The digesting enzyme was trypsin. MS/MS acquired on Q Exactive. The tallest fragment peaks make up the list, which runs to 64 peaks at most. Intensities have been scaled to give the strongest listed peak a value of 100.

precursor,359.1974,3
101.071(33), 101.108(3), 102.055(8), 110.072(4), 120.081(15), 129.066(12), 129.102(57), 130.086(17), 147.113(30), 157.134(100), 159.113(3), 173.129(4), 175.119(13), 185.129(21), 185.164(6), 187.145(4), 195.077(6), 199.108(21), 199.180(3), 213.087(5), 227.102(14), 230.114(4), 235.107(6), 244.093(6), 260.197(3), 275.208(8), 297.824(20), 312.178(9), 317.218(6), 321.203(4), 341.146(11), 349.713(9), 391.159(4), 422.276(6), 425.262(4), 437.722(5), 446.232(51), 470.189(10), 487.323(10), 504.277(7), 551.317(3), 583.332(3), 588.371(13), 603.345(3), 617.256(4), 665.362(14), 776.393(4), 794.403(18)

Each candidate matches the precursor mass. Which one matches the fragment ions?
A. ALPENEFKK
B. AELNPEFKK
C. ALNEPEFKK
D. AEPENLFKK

Option A: ALPENEFKK.

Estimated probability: 99%
Ion assignments: K immonium = 101.108; E immonium = 102.055; F immonium = 120.081; y1-H2O = 129.102; y1-NH3 = 130.086; y1 = 147.113; a2 = 157.134; b2 = 185.129; internal PE-CO = 199.108; internal PE = 227.102; internal EN = 244.093; y2 = 275.208; y7(3+) = 297.824; internal PEN = 341.146; internal NEF = 391.159; y3 = 422.276; y7-NH3(2+) = 437.722; y7(2+) = 446.232; internal PENE = 470.189; y4 = 551.317; internal PENEF = 617.256; y5 = 665.362; y6-H2O = 776.393; y6 = 794.403